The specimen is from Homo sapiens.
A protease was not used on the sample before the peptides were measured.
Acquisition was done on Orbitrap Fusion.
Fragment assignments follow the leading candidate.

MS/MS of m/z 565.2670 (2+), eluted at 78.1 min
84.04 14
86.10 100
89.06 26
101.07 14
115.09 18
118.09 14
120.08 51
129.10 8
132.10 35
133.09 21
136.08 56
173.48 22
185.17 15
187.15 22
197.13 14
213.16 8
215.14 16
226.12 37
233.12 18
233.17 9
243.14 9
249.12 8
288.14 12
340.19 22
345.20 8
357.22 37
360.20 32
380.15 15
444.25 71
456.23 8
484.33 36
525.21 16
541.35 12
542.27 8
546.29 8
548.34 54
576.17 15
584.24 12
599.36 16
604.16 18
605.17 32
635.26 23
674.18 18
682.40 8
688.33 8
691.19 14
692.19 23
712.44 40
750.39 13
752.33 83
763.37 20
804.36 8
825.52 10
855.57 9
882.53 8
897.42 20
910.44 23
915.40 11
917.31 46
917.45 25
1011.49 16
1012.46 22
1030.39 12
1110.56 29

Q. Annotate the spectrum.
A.
| m/z | ion |
|---|---|
| 86.10 | immonium L/I |
| 118.09 | y1+ |
| 120.08 | immonium F |
| 136.08 | immonium Y |
| 187.15 | a2+ |
| 197.13 | b2-H2O+ |
| 215.14 | b2+ |
| 226.12 | internal PAG |
| 233.12 | y2+ |
| 360.20 | b3-H2O+ |
| 380.15 | y3+ |
| 546.29 | b5+ |
| 584.24 | y5+ |
| 635.26 | internal PAGFM(+15.99)D |
| 688.33 | y7-CH4SO+ |
| 750.39 | b7+ |
| 752.33 | y7+ |
| 897.42 | b8+ |
| 915.40 | y8+ |
| 1012.46 | b9+ |

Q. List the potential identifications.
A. ITYPAGFM(+15.99)DV (confidence 99%)

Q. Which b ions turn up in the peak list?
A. b2, b5, b7, b8 and b9.

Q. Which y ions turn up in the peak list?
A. y1, y2, y3, y5, y7 and y8.

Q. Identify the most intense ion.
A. The peak at m/z 86.10 comes from immonium L/I, that is, the immonium ion of leucine or isoleucine.